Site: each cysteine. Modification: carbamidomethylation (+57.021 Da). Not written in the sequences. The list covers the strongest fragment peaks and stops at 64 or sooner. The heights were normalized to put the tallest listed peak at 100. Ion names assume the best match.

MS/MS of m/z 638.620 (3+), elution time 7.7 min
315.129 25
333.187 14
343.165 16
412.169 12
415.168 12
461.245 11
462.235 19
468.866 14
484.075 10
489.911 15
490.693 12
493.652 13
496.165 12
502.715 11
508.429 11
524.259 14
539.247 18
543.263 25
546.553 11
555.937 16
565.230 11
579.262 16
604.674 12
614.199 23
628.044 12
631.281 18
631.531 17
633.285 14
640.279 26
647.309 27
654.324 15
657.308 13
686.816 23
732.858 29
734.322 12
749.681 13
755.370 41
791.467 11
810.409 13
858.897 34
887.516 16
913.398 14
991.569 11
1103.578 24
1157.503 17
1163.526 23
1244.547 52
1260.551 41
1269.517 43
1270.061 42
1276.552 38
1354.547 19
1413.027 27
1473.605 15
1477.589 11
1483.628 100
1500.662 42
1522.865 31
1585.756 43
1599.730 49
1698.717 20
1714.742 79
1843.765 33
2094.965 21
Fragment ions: 654.324 y6, 755.370 y7, 1157.503 y11, 579.262 y11^2, 1244.547 y12, 686.816 y13^2, 1500.662 y14, 1599.730 y15, 1714.742 y16, 315.129 b3, 1260.551 b12, 1483.628 y14-NH3, 913.398 y17-NH3^2, 343.165 int QDV
First choice: AQDVQQSTDADTEGHSPK
Chance of being right: 90%
Other candidates: none
Modifications: none | Molecular formula: C76H120N24O34 | Theoretical neutral mass: 1912.8399 Da | Explained intensity: 36% | Backbone bonds with an ion: 8 of 17 | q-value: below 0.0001 | Protein match: Fibronectin type III domain-containing protein 1 (FNDC1, Q4ZHG4) | Location: 949-966 | Residues whose order the peaks leave open: A1-Q2, T8-D11, E13-K18

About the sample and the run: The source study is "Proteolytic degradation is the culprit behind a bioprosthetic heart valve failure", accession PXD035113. The sample analysed here came from Homo sapiens. Peptides were produced with trypsin as the protease. Instrument | maXis.